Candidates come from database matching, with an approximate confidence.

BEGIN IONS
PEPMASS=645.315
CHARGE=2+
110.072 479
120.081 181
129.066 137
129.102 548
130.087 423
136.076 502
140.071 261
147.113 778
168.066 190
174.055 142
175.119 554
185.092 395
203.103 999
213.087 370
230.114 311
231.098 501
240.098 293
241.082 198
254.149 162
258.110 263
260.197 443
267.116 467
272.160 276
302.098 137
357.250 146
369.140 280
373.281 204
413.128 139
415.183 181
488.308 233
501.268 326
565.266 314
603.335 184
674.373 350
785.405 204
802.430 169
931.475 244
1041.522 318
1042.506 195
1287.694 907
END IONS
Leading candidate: TEQEQADDLIK [confident]
Molecular formula: C53H88N14O23
Share of listed intensity explained: 55%
Backbone bonds with an ion: 9 of 10
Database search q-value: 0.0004
Source protein: Abscission/NoCut checkpoint regulator (LOC118275909, A0A9R0DE64)
Position in protein: 155-165
Species: Spodoptera frugiperda
Precursor neutral mass: 1288.615 Da
Residues the ladder does not order: T1-E2
Marked peaks: 129.102 (y1-H2O) | 130.087 (y1-NH3) | 147.113 (y1) | 203.103 (a2) | 213.087 (b2-H2O) | 230.114 (internal-EQ-CO) | 231.098 (b2) | 240.098 (internal-EQ-H2O) | 258.110 (internal-EQ) | 260.197 (y2) | 302.098 (internal-ADD) | 373.281 (y3) | 415.183 (internal-ADDL) | 488.308 (y4) | 603.335 (y5) | 674.373 (y6) | 785.405 (y7-NH3) | 802.430 (y7) | 931.475 (y8) | 1041.522 (y9-H2O) | 1042.506 (y9-NH3)

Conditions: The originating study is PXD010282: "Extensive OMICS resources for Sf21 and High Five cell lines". The study's record names Spodoptera frugiperda and Trichoplusia ni. Sample details: strain: Sf21; material: cells; extract: tryptic peptides, high pH reversed-phase prefractionated; method: MaxQuant Andromeda peak list, HCD FTMS. Proteins were subjected to digestion with trypsin. Peaks come from MaxQuant's processed lists, in which most multiply charged fragments are given as 1+.